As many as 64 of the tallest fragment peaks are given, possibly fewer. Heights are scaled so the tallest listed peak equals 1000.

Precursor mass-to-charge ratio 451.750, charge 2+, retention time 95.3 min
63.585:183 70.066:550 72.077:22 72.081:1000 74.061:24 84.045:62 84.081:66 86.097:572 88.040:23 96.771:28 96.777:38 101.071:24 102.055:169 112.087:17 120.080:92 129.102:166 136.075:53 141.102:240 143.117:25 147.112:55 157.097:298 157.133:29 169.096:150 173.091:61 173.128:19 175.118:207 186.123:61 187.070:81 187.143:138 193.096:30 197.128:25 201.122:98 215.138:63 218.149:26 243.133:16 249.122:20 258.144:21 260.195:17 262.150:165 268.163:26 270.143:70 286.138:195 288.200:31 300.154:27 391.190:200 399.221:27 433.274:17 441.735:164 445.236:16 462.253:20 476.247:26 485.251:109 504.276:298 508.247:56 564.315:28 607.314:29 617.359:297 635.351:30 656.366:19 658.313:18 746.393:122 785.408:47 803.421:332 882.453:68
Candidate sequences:
1) VE(cam)ILSER (uncertain, 55%)
2) (cam)-VEILSER (outside chance, 15%)
3) (cam)-VELLSER (outside chance, 15%)
Peak annotations for the first candidate:
72.081 imm(V)
84.045 imm(E-18)
86.097 imm(L/I)
102.055 imm(E)
112.087 imm(R-17)
173.128 int(LS-28)
175.118 y1
201.122 int(LS)
258.144 a2
286.138 b2
300.154 int(E(cam)I)
391.190 y3
399.221 b3
504.276 y4
617.359 y5
785.408 y6-18
803.421 y6

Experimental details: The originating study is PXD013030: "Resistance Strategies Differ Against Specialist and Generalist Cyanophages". The sample: organism: Synechococcus; treatment: cyanophage infection. The proteins had been digested by trypsin. Recorded with HCD fragmentation (instrument: Q Exactive).